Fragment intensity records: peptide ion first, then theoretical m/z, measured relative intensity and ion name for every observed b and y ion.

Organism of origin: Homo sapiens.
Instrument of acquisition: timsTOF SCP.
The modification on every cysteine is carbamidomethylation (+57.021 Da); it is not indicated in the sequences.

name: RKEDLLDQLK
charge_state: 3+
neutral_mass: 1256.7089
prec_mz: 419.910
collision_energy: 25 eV
peakList:
- mz: 260.197
  ab: 54
  assignment: "y2"
- mz: 265.140
  ab: 55
  assignment: "b4++"
- mz: 285.203
  ab: 55
  assignment: "b2"
- mz: 308.687
  ab: 53
  assignment: "y5++"
- mz: 321.682
  ab: 48
  assignment: "b5++"
- mz: 365.229
  ab: 45
  assignment: "y6++"
- mz: 378.224
  ab: 60
  assignment: "b6++"
- mz: 388.255
  ab: 47
  assignment: "y3"
- mz: 414.246
  ab: 74
  assignment: "b3"
- mz: 435.738
  ab: 71
  assignment: "b7++"
- mz: 487.264
  ab: 25
  assignment: "y8++"
- mz: 499.767
  ab: 59
  assignment: "b8++"
- mz: 503.282
  ab: 57
  assignment: "y4"
- mz: 529.273
  ab: 100
  assignment: "b4"
- mz: 616.366
  ab: 50
  assignment: "y5"
- mz: 642.357
  ab: 59
  assignment: "b5"
- mz: 729.451
  ab: 25
  assignment: "y6"
- mz: 755.441
  ab: 47
  assignment: "b6"
- mz: 844.477
  ab: 8
  assignment: "y7"
- mz: 870.468
  ab: 51
  assignment: "b7"

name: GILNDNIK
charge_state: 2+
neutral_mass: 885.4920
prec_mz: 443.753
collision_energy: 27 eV
peakList:
- mz: 260.197
  ab: 37
  assignment: "y2"
- mz: 284.197
  ab: 4
  assignment: "b3"
- mz: 374.240
  ab: 28
  assignment: "y3"
- mz: 489.267
  ab: 59
  assignment: "y4"
- mz: 603.310
  ab: 35
  assignment: "y5"
- mz: 716.394
  ab: 100
  assignment: "y6"

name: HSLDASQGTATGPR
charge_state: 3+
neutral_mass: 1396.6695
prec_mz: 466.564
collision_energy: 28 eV
peakList:
- mz: 272.172
  ab: 52
  assignment: "y2"
- mz: 329.193
  ab: 53
  assignment: "y3"
- mz: 338.182
  ab: 53
  assignment: "b3"
- mz: 430.241
  ab: 62
  assignment: "y4"
- mz: 453.209
  ab: 26
  assignment: "b4"
- mz: 473.241
  ab: 56
  assignment: "y10++"
- mz: 501.278
  ab: 77
  assignment: "y5"
- mz: 524.246
  ab: 86
  assignment: "b5"
- mz: 602.326
  ab: 50
  assignment: "y6"
- mz: 611.278
  ab: 30
  assignment: "b6"
- mz: 612.286
  ab: 28
  assignment: "b13++"
- mz: 659.347
  ab: 100
  assignment: "y7"
- mz: 739.337
  ab: 29
  assignment: "b7"
- mz: 787.406
  ab: 41
  assignment: "y8"

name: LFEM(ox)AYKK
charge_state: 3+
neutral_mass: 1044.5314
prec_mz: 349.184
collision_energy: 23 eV
peakList:
- mz: 261.160
  ab: 37
  assignment: "b2"
- mz: 275.208
  ab: 50
  assignment: "y2"
- mz: 328.675
  ab: 57
  assignment: "y5++"
- mz: 390.202
  ab: 10
  assignment: "b3"
- mz: 393.197
  ab: 45
  assignment: "y6++"
- mz: 438.271
  ab: 50
  assignment: "y3"
- mz: 466.731
  ab: 53
  assignment: "y7++"
- mz: 509.308
  ab: 100
  assignment: "y4"
- mz: 656.344
  ab: 46
  assignment: "y5"
- mz: 785.386
  ab: 33
  assignment: "y6"

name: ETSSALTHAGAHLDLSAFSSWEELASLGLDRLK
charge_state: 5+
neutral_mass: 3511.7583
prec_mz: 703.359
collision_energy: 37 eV
peakList:
- mz: 351.219
  ab: 60
  assignment: "y6++"
- mz: 416.298
  ab: 54
  assignment: "y3"
- mz: 451.277
  ab: 60
  assignment: "y8++"
- mz: 476.199
  ab: 36
  assignment: "b5"
- mz: 478.228
  ab: 22
  assignment: "b10++"
- mz: 486.795
  ab: 54
  assignment: "y9++"
- mz: 531.325
  ab: 73
  assignment: "y4"
- mz: 543.338
  ab: 73
  assignment: "y10++"
- mz: 582.276
  ab: 71
  assignment: "b12++"
- mz: 589.283
  ab: 42
  assignment: "b6"
- mz: 607.859
  ab: 100
  assignment: "y11++"
- mz: 644.409
  ab: 6
  assignment: "y5"
- mz: 672.380
  ab: 43
  assignment: "y12++"
- mz: 696.331
  ab: 71
  assignment: "b14++"
- mz: 701.430
  ab: 82
  assignment: "y6"
- mz: 752.873
  ab: 88
  assignment: "b15++"
- mz: 765.420
  ab: 31
  assignment: "y13++"
- mz: 796.389
  ab: 59
  assignment: "b16++"
- mz: 808.936
  ab: 94
  assignment: "y14++"
- mz: 814.515
  ab: 63
  assignment: "y7"
- mz: 831.908
  ab: 54
  assignment: "b17++"
- mz: 852.452
  ab: 56
  assignment: "y15++"
- mz: 898.427
  ab: 85
  assignment: "b9"
- mz: 901.547
  ab: 60
  assignment: "y8"
- mz: 925.986
  ab: 84
  assignment: "y16++"
- mz: 972.584
  ab: 61
  assignment: "y9"
- mz: 992.474
  ab: 40
  assignment: "b20++"
- mz: 1085.668
  ab: 37
  assignment: "y10"
- mz: 1163.544
  ab: 38
  assignment: "b12"
- mz: 1214.710
  ab: 36
  assignment: "y11"

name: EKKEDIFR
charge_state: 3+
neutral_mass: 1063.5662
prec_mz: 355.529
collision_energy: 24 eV
peakList:
- mz: 258.145
  ab: 39
  assignment: "b2"
- mz: 322.187
  ab: 100
  assignment: "y2"
- mz: 435.271
  ab: 56
  assignment: "y3"
- mz: 468.269
  ab: 73
  assignment: "y7++"
- mz: 515.282
  ab: 27
  assignment: "b4"
- mz: 550.298
  ab: 52
  assignment: "y4"
- mz: 630.309
  ab: 24
  assignment: "b5"
- mz: 679.341
  ab: 37
  assignment: "y5"
- mz: 807.436
  ab: 57
  assignment: "y6"